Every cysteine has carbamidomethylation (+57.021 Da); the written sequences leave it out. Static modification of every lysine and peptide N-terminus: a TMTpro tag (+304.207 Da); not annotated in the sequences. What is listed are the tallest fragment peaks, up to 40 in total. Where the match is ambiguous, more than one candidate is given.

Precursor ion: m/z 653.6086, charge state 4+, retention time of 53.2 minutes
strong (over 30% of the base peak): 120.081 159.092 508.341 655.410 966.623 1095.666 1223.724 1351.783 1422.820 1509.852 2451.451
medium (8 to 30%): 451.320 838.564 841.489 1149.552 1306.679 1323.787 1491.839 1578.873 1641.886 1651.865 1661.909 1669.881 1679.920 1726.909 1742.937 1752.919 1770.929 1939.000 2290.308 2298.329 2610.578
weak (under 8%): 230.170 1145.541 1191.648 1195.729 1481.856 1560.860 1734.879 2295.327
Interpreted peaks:
120.081	F immonium
159.092	W immonium
451.320	y1
508.341	y2
655.410	y3
838.564	b2
841.489	y4
966.623	b3
1095.666	b4
1195.729	a5
1223.724	b5
1323.787	a6
1351.783	b6
1422.820	b7
1481.856	a8
1491.839	b8-H2O
1509.852	b8
1641.886	a9
1651.865	b9-H2O
1669.881	b9
1742.937	a10
1752.919	b10-H2O
1770.929	b10
1939.000	b11-H2O
Matches:
  TKQEQQASCTWFGK	99%
Modified residues: only the fixed ones
Precursor mass error: +0.3 ppm
Explained intensity: 79%
Protein: Peripheral plasma membrane protein CASK (Cask, Q62915)
Position in protein: 678-691
Species: Rattus norvegicus
Observed mass: 2610.405 Da
Order not shown by the fragments: T1-K2

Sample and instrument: Source organism: Rattus norvegicus. Sample details: material: hippocampus; time: aged (70 weeks old at start); tmt mix: ethanol gavage and water gavage rats; fraction: 14. Proteins were subjected to digestion with trypsin. Mass spectrometer: Q Exactive HF.